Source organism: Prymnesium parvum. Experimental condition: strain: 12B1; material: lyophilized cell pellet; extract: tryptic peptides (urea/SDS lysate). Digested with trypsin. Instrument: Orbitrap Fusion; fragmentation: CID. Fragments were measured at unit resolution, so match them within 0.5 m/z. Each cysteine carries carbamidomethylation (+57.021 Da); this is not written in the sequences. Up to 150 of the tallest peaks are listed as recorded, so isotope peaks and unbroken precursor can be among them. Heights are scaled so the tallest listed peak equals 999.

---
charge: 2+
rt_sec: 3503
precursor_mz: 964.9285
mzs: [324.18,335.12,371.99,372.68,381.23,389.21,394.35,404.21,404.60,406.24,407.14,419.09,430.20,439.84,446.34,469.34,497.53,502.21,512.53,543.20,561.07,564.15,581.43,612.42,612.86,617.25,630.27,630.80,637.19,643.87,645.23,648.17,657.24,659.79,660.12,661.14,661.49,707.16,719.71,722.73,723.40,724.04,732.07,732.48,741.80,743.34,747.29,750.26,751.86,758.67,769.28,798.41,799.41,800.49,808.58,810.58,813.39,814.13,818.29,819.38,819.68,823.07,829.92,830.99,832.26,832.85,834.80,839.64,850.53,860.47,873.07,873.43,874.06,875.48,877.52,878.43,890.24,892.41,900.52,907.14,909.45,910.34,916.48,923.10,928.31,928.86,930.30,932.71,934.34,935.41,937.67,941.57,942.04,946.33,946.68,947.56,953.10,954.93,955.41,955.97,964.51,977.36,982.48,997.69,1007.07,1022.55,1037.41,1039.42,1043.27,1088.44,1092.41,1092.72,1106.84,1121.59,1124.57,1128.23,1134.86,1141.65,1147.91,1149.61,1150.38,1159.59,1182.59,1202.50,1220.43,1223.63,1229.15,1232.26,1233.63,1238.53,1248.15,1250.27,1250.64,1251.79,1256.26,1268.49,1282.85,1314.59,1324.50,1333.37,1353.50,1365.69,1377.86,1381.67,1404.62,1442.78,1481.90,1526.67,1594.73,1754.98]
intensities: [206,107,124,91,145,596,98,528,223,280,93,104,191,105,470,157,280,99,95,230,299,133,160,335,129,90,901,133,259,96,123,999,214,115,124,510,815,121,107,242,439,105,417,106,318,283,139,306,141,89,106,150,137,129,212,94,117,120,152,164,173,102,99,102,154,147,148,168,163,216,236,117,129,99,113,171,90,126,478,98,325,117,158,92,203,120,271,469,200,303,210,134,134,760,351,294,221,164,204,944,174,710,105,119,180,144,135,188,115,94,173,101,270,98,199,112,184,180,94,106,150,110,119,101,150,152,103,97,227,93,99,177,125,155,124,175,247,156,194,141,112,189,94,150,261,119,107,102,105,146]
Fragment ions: 335.12 (y2) | 406.24 (y3) | 564.15 (y5) | 661.49 (y6) | 732.07 (y7) | 819.38 (y8) | 890.24 (y9) | 977.36 (y10) | 1124.57 (y11) | 1238.53 (y12) | 750.26 (y14 2+) | 430.20 (b4) | 1039.42 (b9) | 1268.49 (b12) | 1365.69 (b13) | 1594.73 (b16) | 934.34 (b8-H2O) | 935.41 (b8-NH3) | 1092.41 (b10-H2O) | 955.97 (precursor-H2O 2+) | 407.14 (y3 iso1)
Leading candidate: QISTTCNFSASAPSAACR
Probability correct: 99%
Precursor mass error: -4.8 ppm
Explained intensity: 19%
From protein: Carboxypeptidase (AB1Y20_020105, A0AB34JW57)
Protein's organism: Prymnesium parvum